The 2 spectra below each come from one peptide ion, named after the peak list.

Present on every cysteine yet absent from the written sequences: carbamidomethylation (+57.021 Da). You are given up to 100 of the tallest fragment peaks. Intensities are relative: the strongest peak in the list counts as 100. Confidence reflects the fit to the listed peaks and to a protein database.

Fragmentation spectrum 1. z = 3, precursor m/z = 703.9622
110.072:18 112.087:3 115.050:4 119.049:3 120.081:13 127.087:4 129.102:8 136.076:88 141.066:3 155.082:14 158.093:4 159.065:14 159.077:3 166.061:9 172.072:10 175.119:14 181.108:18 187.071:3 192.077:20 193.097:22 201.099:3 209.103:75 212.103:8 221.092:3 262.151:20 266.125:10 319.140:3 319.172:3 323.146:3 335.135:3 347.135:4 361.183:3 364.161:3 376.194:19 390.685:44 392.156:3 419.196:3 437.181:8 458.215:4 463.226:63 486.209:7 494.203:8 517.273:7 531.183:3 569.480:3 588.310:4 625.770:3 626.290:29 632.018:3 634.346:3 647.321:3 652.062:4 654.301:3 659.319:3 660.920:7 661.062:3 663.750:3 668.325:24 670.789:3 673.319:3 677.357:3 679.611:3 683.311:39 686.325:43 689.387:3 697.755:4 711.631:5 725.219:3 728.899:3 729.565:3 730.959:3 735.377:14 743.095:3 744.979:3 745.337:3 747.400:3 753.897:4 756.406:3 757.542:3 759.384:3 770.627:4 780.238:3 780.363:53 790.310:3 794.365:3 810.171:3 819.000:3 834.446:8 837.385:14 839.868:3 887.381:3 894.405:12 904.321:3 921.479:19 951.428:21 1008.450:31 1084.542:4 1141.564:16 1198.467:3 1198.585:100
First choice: GYNGFGNDGGYGGGGPGYSGGSR
Certainty: secure
Interpreted peaks:
  112.09 R-NH3 immonium
  115.05 int GG
  120.08 F immonium
  127.09 int GP-CO
  136.08 Y immonium
  155.08 int GP
  158.09 y1-NH3
  172.07 int NG
  175.12 y1
  193.10 a2
  212.10 int GGP
  221.09 b2
  262.15 y2
  319.14 int NGF
  319.17 y3
  335.14 b3
  364.16 a4
  376.19 y4
  390.69 y8^2+
  392.16 b4
  419.20 y9^2+
  463.23 y5
  626.29 y6
  683.31 y7
  780.36 y8
  837.39 y9
  894.41 y10
  951.43 y11
  1008.45 y12

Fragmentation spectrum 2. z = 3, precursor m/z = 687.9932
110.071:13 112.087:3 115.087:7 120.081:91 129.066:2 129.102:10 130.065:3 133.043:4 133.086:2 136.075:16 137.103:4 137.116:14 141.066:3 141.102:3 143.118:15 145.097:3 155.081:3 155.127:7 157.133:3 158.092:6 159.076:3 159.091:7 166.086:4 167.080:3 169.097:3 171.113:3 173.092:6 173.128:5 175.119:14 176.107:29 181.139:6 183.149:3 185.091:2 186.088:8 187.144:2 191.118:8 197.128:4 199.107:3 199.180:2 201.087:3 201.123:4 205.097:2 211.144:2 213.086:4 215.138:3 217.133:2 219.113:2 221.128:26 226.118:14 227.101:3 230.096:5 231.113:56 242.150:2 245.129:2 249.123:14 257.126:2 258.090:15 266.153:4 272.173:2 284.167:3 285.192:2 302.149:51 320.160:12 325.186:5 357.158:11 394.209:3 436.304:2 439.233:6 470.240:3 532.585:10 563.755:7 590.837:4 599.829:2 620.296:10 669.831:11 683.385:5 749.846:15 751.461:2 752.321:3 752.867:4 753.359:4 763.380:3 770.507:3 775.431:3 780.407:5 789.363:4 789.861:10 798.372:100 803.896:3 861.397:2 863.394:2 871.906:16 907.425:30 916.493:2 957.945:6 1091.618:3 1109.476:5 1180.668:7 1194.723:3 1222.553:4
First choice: FTAFPCVLGCEGFTSGRR
Certainty: secure
Interpreted peaks:
  112.09 R-NH3 immonium
  120.08 F immonium
  133.04 C(cam) immonium
  143.12 int LG-CO
  145.10 int TA-CO
  155.08 int TA-H2O
  158.09 y1-NH3
  171.11 int LG
  173.09 int TA
  175.12 y1
  191.12 int AF-CO
  205.10 int GF
  217.13 int FP-CO
  219.11 int AF
  221.13 a2
  230.10 int PC-CO
  231.11 b2-H2O
  245.13 int FP
  249.12 b2
  258.09 int PC
  302.15 b3-H2O
  320.16 b3
  357.16 int PCV
  470.24 int PCVL
  563.76 y10^2+
  620.30 y11^2+
  669.83 y12^2+
  749.85 y13^2+
  763.38 y7-NH3
  780.41 y7
  789.36 y14-H2O^2+
  789.86 y14-NH3^2+
  798.37 y14^2+
  863.39 y15-NH3^2+
  871.91 y15^2+
  907.43 y16^2+
  957.95 y17^2+
  1109.48 y10-NH3
  1222.55 y11-NH3

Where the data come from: This sample is of Homo sapiens origin. Peptide fragmentation: HCD.